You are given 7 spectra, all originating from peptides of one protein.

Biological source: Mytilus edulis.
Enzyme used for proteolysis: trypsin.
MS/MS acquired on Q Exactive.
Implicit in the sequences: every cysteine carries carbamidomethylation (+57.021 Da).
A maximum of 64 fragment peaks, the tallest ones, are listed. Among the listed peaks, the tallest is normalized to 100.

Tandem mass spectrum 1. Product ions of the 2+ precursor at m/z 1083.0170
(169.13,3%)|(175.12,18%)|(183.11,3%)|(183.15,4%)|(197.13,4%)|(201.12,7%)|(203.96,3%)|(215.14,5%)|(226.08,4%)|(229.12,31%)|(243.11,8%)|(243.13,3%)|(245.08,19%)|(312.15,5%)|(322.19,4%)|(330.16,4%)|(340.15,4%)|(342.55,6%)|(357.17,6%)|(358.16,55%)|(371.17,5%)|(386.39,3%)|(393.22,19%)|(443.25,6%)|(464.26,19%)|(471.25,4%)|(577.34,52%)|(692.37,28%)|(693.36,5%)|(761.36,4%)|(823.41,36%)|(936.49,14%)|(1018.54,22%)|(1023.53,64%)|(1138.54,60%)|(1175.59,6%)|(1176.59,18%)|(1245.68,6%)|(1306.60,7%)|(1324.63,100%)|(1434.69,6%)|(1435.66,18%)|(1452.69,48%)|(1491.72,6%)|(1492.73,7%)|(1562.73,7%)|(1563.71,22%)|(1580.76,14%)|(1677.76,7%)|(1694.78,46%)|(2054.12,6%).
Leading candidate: IDEINQQWDSLMDLAAFR - near certain
Explained peaks: y(1) (175.12), a(2) (201.12), int EI-CO (215.14), b(2) (229.12), int NQ (243.11), int EI (243.13), int DE (245.08), y(2) (322.19), a(3) (330.16), b(3)-H2O (340.15), b(3) (358.16), int NQQ (371.17), y(3) (393.22), a(4) (443.25), y(4) (464.26), b(4) (471.25), y(5) (577.34), y(6) (692.37), y(7) (823.41), y(8) (936.49), y(9) (1023.53), y(10) (1138.54), y(11)-H2O (1306.60), y(11) (1324.63), y(12)-H2O (1434.69), y(12)-NH3 (1435.66), y(12) (1452.69), y(13)-H2O (1562.73), y(13)-NH3 (1563.71), y(13) (1580.76), y(14)-NH3 (1677.76), y(14) (1694.78)

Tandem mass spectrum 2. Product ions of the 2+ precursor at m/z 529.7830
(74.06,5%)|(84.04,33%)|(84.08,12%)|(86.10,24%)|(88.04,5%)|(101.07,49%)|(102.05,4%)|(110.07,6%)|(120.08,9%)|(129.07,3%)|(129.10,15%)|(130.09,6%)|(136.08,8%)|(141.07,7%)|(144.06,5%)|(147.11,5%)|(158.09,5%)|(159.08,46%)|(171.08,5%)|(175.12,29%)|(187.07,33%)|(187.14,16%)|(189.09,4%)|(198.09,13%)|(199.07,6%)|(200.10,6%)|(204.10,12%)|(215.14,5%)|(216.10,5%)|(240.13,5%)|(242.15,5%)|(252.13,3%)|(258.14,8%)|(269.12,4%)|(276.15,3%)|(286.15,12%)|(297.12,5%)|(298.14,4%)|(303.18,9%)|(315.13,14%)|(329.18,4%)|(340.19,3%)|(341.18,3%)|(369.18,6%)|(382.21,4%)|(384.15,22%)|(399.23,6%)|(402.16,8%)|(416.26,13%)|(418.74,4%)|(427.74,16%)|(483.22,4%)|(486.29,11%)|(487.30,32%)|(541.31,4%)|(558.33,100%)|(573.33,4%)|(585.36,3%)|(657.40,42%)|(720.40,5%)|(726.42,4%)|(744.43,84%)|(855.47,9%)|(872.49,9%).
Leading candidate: DAQSVAALQR - near certain
Explained peaks: imm(Q-NH3) (84.04), imm(L/I) (86.10), a(1) (88.04), imm(Q) (101.07), y(1)-NH3 (158.09), a(2) (159.08), y(1) (175.12), b(2) (187.07), int QS-H2O (198.09), int AQ (200.10), int QS (216.10), int SVA-H2O (240.13), int LQ (242.15), int SVA (258.14), y(2)-NH3 (286.15), b(3)-H2O (297.12), y(2) (303.18), b(3) (315.13), int SVAA (329.18), b(4)-H2O (384.15), y(3)-NH3 (399.23), b(4) (402.16), y(3) (416.26), y(8)-H2O++ (427.74), b(5)-H2O (483.22), y(4) (487.30), y(5)-NH3 (541.31), y(5) (558.33), y(6) (657.40), y(7)-H2O (726.42), y(7) (744.43), y(8)-NH3 (855.47), y(8) (872.49)

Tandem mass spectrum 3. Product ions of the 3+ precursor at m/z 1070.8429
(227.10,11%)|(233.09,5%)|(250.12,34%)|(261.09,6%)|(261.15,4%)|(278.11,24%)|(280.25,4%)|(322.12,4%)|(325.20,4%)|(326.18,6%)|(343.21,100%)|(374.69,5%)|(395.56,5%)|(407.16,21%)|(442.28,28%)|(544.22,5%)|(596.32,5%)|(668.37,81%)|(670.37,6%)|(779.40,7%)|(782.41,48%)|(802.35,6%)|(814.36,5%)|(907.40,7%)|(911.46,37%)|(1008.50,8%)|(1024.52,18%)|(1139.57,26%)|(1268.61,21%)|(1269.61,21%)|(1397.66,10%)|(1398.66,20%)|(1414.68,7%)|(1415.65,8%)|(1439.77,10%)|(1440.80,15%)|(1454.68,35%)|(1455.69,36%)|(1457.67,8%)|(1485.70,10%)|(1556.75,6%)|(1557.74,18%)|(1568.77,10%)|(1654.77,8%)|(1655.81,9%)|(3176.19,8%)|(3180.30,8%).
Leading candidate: NYESTIQALHEQAASLGEEDLENPEVPAR - near certain
Explained peaks: int PE (227.10), a(2) (250.12), b(2)-NH3 (261.09), b(2) (278.11), y(3)-H2O (325.20), y(3)-NH3 (326.18), y(3) (343.21), b(3) (407.16), y(4) (442.28), y(6) (668.37), y(7) (782.41), y(8) (911.46), y(9) (1024.52), y(10) (1139.57), y(11) (1268.61), y(11) iso1 (1269.61), y(12) (1397.66), b(12) (1414.68), y(13) (1454.68), y(13) iso1 (1455.69), b(13) (1485.70), b(14) (1556.75), y(15) (1654.77)

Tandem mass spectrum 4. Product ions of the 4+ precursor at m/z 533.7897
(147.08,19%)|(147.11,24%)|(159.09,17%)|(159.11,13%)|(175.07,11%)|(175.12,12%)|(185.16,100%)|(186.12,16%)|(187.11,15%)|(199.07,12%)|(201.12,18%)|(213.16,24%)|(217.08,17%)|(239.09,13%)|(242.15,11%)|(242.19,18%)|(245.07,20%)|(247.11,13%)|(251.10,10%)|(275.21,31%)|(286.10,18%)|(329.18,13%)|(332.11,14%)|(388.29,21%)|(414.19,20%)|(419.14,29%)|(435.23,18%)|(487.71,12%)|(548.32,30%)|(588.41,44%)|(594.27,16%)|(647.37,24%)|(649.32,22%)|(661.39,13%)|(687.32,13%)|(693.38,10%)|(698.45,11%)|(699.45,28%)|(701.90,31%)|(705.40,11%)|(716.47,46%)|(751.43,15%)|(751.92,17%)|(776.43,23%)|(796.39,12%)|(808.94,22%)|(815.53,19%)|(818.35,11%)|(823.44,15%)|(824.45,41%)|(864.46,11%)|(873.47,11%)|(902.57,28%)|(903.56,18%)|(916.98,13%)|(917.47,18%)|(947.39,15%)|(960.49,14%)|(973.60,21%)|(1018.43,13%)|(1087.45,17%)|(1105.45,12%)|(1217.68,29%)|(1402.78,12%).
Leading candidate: LVSSEDVGKDEASVQSLLKK - near certain
Explained peaks: int SS-CO (147.08), y(1) (147.11), int VS-CO (159.11), int SS (175.07), a(2) (185.16), int GK (186.12), int VS (187.11), int SE-H2O (199.07), int SL (201.12), b(2) (213.16), int SE (217.08), int LK (242.19), int ED (245.07), y(2) (275.21), int QSL (329.18), int SED (332.11), y(3) (388.29), int SSED (419.14), y(5) (588.41), y(13)-NH3++ (693.38), y(6)-H2O (698.45), y(13)++ (701.90), y(6) (716.47), y(14)++ (751.43), y(14)++ iso1 (751.92), y(15)++ (808.94), y(7) (815.53), y(16)-H2O++ (864.46), y(16)++ (873.47), y(8) (902.57), y(17)++ (916.98), y(18)++ (960.49), y(9) (973.60), y(11) (1217.68), y(13) (1402.78)

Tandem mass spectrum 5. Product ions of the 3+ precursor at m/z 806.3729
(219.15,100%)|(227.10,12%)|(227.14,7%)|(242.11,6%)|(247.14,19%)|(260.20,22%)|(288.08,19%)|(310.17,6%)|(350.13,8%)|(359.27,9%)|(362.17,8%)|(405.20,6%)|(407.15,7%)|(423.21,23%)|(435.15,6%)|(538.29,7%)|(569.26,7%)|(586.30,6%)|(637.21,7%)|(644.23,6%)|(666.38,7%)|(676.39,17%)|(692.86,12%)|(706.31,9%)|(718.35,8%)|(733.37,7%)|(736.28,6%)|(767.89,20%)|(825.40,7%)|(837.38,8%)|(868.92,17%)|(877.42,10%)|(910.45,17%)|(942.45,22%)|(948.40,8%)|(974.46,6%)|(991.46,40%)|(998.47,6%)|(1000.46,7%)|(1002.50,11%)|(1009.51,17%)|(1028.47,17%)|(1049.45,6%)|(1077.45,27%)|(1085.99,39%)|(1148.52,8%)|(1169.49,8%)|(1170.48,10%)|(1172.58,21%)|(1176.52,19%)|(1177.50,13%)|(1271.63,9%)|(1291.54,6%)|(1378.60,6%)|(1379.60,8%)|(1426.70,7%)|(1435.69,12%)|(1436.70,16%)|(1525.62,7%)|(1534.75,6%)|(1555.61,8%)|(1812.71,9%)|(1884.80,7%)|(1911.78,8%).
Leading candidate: FVDGDFSDVGGYRPCEQEVIK - near certain
Explained peaks: a(2) (219.15), b(2) (247.14), y(2) (260.20), int DGD (288.08), int DFS (350.13), y(3) (359.27), b(3) (362.17), int GDFS (407.15), int DGDF (435.15), int PCEQE (644.23), y(12)++ (718.35), y(13)++ (767.89), y(14)++ (825.40), y(15)++ (868.92), y(16)++ (942.45), y(17)-NH3++ (991.46), y(8) (1002.50), y(18)++ (1028.47), y(19)++ (1085.99), y(12) (1435.69), y(12) iso1 (1436.70), y(13) (1534.75), b(17)-H2O (1911.78)

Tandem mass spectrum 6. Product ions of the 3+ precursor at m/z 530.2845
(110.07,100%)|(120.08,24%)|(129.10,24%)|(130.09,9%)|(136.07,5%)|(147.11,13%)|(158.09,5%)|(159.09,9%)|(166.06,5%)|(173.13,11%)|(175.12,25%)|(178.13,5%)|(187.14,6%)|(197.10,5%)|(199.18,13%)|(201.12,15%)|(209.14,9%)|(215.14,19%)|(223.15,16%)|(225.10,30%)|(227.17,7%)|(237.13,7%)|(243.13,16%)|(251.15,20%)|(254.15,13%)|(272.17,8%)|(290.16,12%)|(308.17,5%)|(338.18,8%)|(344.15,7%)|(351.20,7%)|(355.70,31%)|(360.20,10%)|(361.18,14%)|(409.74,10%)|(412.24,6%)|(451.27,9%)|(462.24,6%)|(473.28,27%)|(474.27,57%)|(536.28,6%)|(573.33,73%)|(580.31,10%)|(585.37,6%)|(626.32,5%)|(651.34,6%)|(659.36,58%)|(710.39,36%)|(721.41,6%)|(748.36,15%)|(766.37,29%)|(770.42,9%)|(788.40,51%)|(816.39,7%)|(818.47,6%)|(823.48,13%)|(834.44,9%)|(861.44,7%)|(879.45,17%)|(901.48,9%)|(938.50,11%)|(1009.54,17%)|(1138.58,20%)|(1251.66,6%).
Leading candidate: HSLIEADIHVLGER - near certain
Explained peaks: imm(H) (110.07), y(1)-NH3 (158.09), int SL-CO (173.13), y(1) (175.12), a(2) (197.10), int LI-CO (199.18), int SL (201.12), int HV-CO (209.14), int IE-CO (215.14), int IH-CO (223.15), b(2) (225.10), int LI (227.17), int HV (237.13), int IE (243.13), int IH (251.15), b(3) (338.18), y(3)-NH3 (344.15), y(6)++ (355.70), y(3) (361.18), y(7)++ (412.24), b(4) (451.27), y(4) (474.27), y(5) (573.33), b(5) (580.31), b(6) (651.34), y(6) (710.39), b(7)-H2O (748.36), b(7) (766.37), y(7) (823.48), b(8)-H2O (861.44), b(8) (879.45), y(8) (938.50), y(9) (1009.54), y(10) (1138.58), y(11) (1251.66)

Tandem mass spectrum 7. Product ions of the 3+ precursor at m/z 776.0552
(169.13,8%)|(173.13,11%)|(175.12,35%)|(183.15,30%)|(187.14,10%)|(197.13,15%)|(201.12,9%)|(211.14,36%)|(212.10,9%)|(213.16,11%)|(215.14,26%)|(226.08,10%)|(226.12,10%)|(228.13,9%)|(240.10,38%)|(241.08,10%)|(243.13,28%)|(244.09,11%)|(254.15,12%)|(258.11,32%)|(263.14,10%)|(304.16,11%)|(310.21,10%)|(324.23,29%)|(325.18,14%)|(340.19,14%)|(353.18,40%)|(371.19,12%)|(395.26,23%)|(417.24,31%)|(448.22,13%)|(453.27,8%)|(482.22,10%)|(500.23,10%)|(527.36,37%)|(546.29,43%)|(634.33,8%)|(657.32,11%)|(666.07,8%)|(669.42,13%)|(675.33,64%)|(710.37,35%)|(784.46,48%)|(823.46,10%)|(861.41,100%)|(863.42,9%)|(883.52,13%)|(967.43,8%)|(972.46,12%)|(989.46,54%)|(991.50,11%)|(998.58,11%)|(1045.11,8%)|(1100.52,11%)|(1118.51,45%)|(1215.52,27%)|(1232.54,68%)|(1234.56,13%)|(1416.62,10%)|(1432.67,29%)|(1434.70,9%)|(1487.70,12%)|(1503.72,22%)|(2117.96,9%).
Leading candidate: EQIEPILASLNEQWEELER - near certain
Explained peaks: int SL-CO (173.13), y(1) (175.12), int PI-CO (183.15), int SL (201.12), int PI (211.14), int IE-CO (215.14), int NE-H2O (226.08), int LN (228.13), b(2)-H2O (240.10), b(2)-NH3 (241.08), int IE (243.13), int NE (244.09), b(2) (258.11), y(2) (304.16), int PIL (324.23), int IEP (340.19), b(3)-H2O (353.18), b(3) (371.19), int PILA (395.26), y(3) (417.24), int IEPI (453.27), b(4)-H2O (482.22), b(4) (500.23), y(4) (546.29), y(5)-H2O (657.32), y(5) (675.33), b(6) (710.37), b(7) (823.46), y(6) (861.41), y(7)-NH3 (972.46), y(7) (989.46), y(8)-H2O (1100.52), y(8) (1118.51), y(9)-NH3 (1215.52), y(9) (1232.54), y(11) (1432.67), y(12) (1503.72)

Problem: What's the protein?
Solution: Spectrin beta chain (MEDL_33066, A0A8S3SNE2).